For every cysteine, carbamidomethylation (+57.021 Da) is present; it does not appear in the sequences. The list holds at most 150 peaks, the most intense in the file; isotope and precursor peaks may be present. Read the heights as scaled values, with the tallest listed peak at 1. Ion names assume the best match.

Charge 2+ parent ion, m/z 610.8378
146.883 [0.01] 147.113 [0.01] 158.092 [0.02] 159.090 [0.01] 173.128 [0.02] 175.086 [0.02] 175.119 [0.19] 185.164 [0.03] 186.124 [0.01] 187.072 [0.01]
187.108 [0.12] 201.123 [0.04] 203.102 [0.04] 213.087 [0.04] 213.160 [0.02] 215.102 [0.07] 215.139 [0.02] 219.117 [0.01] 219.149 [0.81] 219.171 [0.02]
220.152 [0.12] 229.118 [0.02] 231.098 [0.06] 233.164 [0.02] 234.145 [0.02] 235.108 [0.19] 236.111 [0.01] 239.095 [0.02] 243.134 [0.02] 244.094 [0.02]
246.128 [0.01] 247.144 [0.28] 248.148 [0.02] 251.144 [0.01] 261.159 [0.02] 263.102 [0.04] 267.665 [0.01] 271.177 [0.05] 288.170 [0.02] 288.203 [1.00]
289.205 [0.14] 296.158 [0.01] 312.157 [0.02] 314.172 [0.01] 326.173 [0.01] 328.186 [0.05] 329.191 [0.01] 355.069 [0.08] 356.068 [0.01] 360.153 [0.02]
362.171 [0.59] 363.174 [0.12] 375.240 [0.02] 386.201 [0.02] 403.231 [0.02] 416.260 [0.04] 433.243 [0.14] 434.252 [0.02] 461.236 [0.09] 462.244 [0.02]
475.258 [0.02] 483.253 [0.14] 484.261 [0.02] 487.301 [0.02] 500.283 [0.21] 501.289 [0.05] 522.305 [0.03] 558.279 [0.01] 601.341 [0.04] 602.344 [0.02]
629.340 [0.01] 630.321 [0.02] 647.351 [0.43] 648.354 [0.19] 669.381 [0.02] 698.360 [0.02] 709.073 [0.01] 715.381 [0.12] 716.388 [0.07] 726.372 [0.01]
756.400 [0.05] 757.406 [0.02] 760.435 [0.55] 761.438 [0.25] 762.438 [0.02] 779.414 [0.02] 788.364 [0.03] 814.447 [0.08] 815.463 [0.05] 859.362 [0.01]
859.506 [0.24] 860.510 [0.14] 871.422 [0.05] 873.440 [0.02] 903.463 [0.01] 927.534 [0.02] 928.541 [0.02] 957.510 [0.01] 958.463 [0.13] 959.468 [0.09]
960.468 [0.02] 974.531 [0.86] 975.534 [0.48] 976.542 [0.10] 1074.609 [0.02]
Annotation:
m/z 158.092: y1-NH3
m/z 175.119: y1
m/z 185.164: internal-VI-CO
m/z 187.108: internal-VD-CO
m/z 201.123: internal-DI-CO
m/z 213.087: internal-PD
m/z 213.160: internal-VI
m/z 215.102: internal-VD
m/z 219.149: a2
m/z 220.152: a2 13C
m/z 229.118: internal-DI
m/z 233.164: internal-IF-CO
m/z 247.144: b2
m/z 248.148: b2 13C
m/z 261.159: internal-IF
m/z 271.177: y2-NH3
m/z 288.203: y2
m/z 289.205: y2 13C
m/z 314.172: internal-VDV
m/z 326.173: internal-PDI
m/z 328.186: internal-DVI
m/z 329.191: internal-DVI 13C
m/z 360.153: internal-FPD
m/z 362.171: b3
m/z 363.174: b3 13C
m/z 386.201: y3-NH3
m/z 403.231: y3
m/z 433.243: a4
m/z 461.236: b4
m/z 475.258: internal-DVIF
m/z 483.253: y4-NH3
m/z 484.261: y4-NH3 13C
m/z 500.283: y4
m/z 501.289: y4 13C
m/z 629.340: y5-H2O
m/z 630.321: y5-NH3
m/z 647.351: y5
m/z 648.354: y5 13C
m/z 760.435: y6
m/z 761.438: y6 13C
m/z 762.438: y6 13C2
m/z 859.506: y7
m/z 860.510: y7 13C
m/z 957.510: y8-NH3
m/z 974.531: y8
m/z 975.534: y8 13C
m/z 976.542: y8 13C2
Likeliest peptide: FVDVIFPDIR 99%
Mods: none
Calculated mass: 1219.6601 Da
Precursor mass error: +0.8 ppm
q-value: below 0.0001
Species: Bdellovibrio bacteriovorus
Observed mass: 1219.661 Da

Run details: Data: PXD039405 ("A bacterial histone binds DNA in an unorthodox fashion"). Experimental condition: organism: Bdellovibrio bacteriovorus; material: cells; extract: whole cell extract; method: Q Exactive, HCD, 120 min gradient. Enzyme used for proteolysis: trypsin. Spectra were acquired by HCD fragmentation.